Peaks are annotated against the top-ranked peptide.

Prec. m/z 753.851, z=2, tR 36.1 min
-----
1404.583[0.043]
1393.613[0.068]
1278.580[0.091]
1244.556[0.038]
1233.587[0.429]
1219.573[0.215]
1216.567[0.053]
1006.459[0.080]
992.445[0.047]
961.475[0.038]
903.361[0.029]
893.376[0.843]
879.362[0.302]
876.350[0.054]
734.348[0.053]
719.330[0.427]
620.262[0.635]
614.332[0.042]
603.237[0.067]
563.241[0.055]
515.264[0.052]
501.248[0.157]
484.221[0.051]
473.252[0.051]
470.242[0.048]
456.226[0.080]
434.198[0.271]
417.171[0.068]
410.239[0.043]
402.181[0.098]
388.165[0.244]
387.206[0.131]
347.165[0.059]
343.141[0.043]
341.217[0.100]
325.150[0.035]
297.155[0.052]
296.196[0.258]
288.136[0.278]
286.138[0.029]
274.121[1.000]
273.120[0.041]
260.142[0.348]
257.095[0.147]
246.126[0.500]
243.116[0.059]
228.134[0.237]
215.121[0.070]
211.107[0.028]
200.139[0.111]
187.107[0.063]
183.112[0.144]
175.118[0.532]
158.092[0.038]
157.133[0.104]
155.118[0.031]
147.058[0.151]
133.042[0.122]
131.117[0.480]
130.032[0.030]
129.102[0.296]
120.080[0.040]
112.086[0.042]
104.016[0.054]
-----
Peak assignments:
* 274.12 = b2
* 893.38 = y8
* 620.26 = y6
* 175.12 = y1
* 246.13 = a2
* 1233.59 = y11
* 719.33 = y7
* 260.14 = int(IC(+71.04)-CO)
* 288.14 = int(IC(+71.04))
* 434.20 = y4
* 388.17 = int(C(+57.02)LN)
* 228.13 = int(LN)
* 501.25 = b4
* 387.21 = b3
* 133.04 = immonium C(cam)
* 200.14 = int(LN-CO)
* 341.22 = int(LNI)
* 402.18 = int(NIC(+71.04))
* 1006.46 = y9
* 1393.61 = y12
* 417.17 = y4-NH3
* 603.24 = y6-NH3
* 347.17 = y3
* 563.24 = y5
* 876.35 = y8-NH3
* 1216.57 = y11-NH3
* 515.26 = int(LNIC(+71.04))
* 484.22 = b4-NH3
* 473.25 = a4
* 614.33 = b5
* 112.09 = immonium R-NH3
* 273.12 = y2-NH3
* 158.09 = y1-NH3
* 286.14 = int(VGE)
Potential peptides:
#1 LC(+57.02)LNIC(+71.04)VGESGDR	fairly confident, 90%
Modified residues: carbamidomethylation on C2 and propionamide on C6
Bonds covered: 11 of 12
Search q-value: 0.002
Organism: Homo sapiens

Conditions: The specimen is from Homo sapiens. Digestion protease: trypsin. Mass spectrometer: LTQ Orbitrap Velos. Fragmentation method: HCD.